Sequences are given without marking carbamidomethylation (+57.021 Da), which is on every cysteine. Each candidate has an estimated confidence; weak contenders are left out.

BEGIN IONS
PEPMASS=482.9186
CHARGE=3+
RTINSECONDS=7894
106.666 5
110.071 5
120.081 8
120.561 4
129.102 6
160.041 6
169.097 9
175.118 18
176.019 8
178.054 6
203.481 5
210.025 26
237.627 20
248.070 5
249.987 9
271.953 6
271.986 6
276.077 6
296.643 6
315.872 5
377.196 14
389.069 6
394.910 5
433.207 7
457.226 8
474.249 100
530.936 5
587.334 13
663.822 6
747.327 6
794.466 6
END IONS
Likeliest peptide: FGLDGGEALIPAMR [0.90]
PTMs: none
Calculated mass: 1445.7337 Da
Matched intensity: 59%
Bond coverage: 6 of 13
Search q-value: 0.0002
Observed mass: 1445.734 Da
Order taken from the database: F1-D4, G5-A8, A12-M13
Assigned peaks:
175.118	y1
377.196	y3
474.249	y4
237.627	y4++
587.334	y5
433.207	b4
747.327	b8
457.226	y4-NH3
169.097	int. PA
120.081	imm(F)

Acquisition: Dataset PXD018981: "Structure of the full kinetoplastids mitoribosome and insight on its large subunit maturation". Species listed for the study: Leishmania tarentolae and Trypanosoma cruzi cruzi. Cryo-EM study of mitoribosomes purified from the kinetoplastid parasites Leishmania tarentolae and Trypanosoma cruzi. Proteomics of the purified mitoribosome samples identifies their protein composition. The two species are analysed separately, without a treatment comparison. Proteolysis was carried out with trypsin. The peptides were measured on Q Exactive.